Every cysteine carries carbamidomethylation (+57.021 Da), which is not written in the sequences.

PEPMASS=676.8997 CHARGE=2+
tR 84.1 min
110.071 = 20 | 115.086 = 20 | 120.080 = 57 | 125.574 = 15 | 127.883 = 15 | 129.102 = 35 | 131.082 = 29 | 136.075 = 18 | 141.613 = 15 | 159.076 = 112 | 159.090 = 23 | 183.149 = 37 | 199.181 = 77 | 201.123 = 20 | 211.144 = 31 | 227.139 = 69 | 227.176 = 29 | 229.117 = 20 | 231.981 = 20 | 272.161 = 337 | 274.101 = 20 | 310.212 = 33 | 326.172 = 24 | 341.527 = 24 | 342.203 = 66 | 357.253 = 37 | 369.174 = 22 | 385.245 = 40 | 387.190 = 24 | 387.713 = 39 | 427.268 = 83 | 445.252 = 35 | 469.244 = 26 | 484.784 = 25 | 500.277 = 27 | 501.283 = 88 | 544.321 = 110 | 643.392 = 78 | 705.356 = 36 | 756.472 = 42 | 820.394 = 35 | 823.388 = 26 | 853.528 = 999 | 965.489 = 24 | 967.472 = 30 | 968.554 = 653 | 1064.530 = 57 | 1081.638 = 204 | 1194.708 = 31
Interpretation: SALIDPLVVNVGR
Reliability: confident
Calculated monoisotopic mass: 1351.7823 Da; Share of listed intensity explained: 80%; Cleavages seen: 8 of 12; Protein's organism: Toxoplasma gondii; Observed mass: 1351.785 Da
Explained peaks:
- 853.528: y8+
- 968.554: y9+
- 272.161: b3+
- 1081.638: y10+
- 159.076: b2+
- 544.321: y5+
- 427.268: y8++
- 643.392: y6+
- 199.181: internal LI-CO
- 342.203: internal LID
- 756.472: y7+
- 385.245: b4+
- 183.149: internal PL-CO
- 357.253: a4+
- 445.252: y4+
- 310.212: internal PLV
- 211.144: internal PL
- 227.176: internal LI
- 131.082: a2+
- 500.277: b5+
- 484.784: y9++
- 326.172: internal IDP
- 201.123: internal ID-CO
- 229.117: internal ID

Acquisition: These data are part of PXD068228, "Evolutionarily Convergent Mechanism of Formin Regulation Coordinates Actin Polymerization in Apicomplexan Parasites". Biological source: Toxoplasma gondii ME49. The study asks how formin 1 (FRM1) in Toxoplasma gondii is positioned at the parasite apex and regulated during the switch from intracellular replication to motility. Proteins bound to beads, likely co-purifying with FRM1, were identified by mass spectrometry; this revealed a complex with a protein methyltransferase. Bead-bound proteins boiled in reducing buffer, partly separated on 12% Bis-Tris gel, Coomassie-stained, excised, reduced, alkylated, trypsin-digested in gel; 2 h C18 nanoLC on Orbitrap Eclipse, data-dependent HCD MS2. The sample: strain: ME49; extract: in-gel tryptic digest. Digestion: trypsin. Which instrument? Orbitrap Eclipse.